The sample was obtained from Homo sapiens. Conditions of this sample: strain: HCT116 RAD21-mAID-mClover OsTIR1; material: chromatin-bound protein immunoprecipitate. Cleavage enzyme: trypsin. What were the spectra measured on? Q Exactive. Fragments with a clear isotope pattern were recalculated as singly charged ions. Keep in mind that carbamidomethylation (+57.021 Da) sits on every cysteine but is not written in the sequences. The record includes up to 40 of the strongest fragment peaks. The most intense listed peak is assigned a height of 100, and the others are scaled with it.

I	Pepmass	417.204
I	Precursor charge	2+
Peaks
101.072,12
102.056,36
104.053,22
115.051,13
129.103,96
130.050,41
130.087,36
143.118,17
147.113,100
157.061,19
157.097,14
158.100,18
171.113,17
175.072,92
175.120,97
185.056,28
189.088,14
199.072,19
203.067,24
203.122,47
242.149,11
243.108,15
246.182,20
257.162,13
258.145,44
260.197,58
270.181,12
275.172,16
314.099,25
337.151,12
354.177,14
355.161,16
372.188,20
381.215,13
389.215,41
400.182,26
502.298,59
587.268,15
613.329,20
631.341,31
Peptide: DSELNQK (prob. 99%)
Matched intensity: 57%
Bonds covered: 5 of 6
Neutral mass: 832.393 Da
Order not fixed by the main ion series: D1-S2
Ion assignments:
  147.113 y1
  129.103 y1-H2O
  175.072 a2
  502.298 y4
  258.145 y2-NH3
  389.215 y3
  102.056 imm E
  130.087 y1-NH3
  631.341 y5
  185.056 b2-H2O
  314.099 b3-H2O
  203.067 b2
  613.329 y5-H2O
  372.188 y3-NH3
  275.172 y2
  243.108 NQ internal
  257.162 y2-H2O
  101.072 imm Q